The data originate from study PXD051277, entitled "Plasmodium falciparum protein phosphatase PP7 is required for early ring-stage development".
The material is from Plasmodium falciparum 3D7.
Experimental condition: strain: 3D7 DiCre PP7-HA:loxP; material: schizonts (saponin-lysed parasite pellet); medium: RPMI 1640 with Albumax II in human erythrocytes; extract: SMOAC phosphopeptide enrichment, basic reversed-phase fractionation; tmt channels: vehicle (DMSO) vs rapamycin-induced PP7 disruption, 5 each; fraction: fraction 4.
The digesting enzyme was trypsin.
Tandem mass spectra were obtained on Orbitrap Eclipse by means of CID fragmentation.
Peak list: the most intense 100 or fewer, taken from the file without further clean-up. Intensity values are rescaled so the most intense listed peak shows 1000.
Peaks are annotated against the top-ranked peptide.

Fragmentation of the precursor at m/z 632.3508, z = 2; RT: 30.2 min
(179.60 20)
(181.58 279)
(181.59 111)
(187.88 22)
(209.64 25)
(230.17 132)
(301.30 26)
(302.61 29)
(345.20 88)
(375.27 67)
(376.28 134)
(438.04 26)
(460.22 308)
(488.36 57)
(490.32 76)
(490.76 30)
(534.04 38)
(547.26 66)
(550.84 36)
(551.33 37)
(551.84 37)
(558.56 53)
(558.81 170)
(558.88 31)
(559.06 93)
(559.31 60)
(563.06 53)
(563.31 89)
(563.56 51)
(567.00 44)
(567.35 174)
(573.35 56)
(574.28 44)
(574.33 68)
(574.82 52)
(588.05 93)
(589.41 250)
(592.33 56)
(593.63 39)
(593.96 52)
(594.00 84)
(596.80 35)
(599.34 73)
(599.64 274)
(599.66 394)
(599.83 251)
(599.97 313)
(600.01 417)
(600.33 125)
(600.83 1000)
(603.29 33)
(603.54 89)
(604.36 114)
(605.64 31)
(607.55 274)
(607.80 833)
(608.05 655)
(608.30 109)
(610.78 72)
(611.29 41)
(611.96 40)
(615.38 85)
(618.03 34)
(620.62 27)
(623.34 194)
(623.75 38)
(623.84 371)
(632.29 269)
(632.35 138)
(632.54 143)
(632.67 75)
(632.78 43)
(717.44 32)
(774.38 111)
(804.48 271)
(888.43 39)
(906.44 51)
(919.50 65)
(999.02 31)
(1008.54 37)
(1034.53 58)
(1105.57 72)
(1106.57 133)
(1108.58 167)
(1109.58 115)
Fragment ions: cleaved tag (230.17) | b1 (345.20) | y1 (376.28) | b2 (460.22) | y2 (490.32) | b3 (547.26) | y3 (604.36) | prec-H2O++ (623.34) | prec-NH3++ (623.84) | prec++ (632.35) | y4 (717.44) | b5 (774.38) | y5 (804.48) | b6 (888.43) | y6 (919.50)
Match: [TMT6plex]-DDSINNK[TMT6plex] (prob. 0.99)
Elemental formula: C47[13C]8H92N12[15N]2O19
Calculated monoisotopic mass: 1262.6872 Da
Intensity explained: 19%